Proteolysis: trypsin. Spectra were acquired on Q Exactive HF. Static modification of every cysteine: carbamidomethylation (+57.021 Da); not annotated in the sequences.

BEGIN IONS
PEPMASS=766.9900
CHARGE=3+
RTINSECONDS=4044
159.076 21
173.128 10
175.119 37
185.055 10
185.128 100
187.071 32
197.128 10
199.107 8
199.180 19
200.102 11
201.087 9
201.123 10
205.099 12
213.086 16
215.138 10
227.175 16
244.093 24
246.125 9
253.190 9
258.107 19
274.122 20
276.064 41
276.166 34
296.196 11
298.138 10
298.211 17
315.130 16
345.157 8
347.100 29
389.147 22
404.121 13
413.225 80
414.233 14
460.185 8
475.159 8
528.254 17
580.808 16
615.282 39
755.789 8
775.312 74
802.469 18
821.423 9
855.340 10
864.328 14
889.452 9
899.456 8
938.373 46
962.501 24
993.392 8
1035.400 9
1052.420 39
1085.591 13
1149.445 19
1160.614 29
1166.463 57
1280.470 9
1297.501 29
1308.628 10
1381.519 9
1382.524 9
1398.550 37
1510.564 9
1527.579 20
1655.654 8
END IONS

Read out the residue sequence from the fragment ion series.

A precursor at m/z 766.9900 with charge 3+ means a neutral mass of 2297.948 Da.

For the y series, read from the C-terminus and start from water plus a proton (19.018):
y1 175.119: +156.101 = R
y2 276.166: +101.047 = T
y3 413.225: +137.059 = H
y4 528.254: +115.029 = D
y5 615.282: +87.028 = S
y6 775.312: +160.030 = C(+57.02)
y7 938.373: +163.061 = Y
y8 1052.420: +114.047 = N
y9 1166.463: +114.043 = N
y10 1297.501: +131.038 = M
y11 1398.550: +101.049 = T
y12 1527.579: +129.029 = E
y? 1655.654: +128.075 = a gap (could be K, or Q, or A + G, in either order)
Subtracting the last y ion from MH+: 643.30 = a gap of unknown composition

b ladder from the N-terminus, baseline proton = 1.007:
b2 185.128: +184.121 = a gap (could be A + L/I, in either order)
b3 298.211: +113.083 = L/I

Across the two ladders, b 298.211 to the complement of y 1655.654: 346.10 = a gap (could be C(+57.02) + W, in either order)

Reading, N- to C-terminus: <184.121>L<346.10><128.075>ETMNNYCSDHTR (unresolved stretches are given as masses). L stands for leucine or isoleucine, which have the same mass.

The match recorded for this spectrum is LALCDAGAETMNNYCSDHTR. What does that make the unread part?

LA weighs 184.121, for the gap of 184.121.
C(+57.02)DA weighs 346.095, for the gap of 346.10.
GA weighs 128.059, for the gap of 128.075.
Whole peptide: calculated 2297.946 Da, measured 2297.948.

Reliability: very high
Fragment assignments: y1 at 175.119, y2 at 276.166, y3 at 413.225, y4 at 528.254, y5 at 615.282, y6 at 775.312, y7 at 938.373, y8 at 1052.420, y9 at 1166.463, y10 at 1297.501, y11 at 1398.550, y12 at 1527.579, y14 at 1655.654, b2 at 185.128, b3 at 298.211, y8-17 at 1035.400, y9-17 at 1149.445, y10-17 at 1280.470, y11-17 at 1381.519, y12-17 at 1510.564, y12-17^2 at 755.789, y15-17^2 at 855.340, DA-28 internal at 159.076, DA internal at 187.071, AGA internal at 200.102, AE internal at 201.087, DAG internal at 244.093, LC-28 internal at 246.125, GAE internal at 258.107, LC internal at 274.122, CD internal at 276.064, DAGA internal at 315.130, ALC internal at 345.157, CDA internal at 347.100, LCD internal at 389.147, CDAG internal at 404.121, ALCD internal at 460.185, y11-17 isotope at 1382.524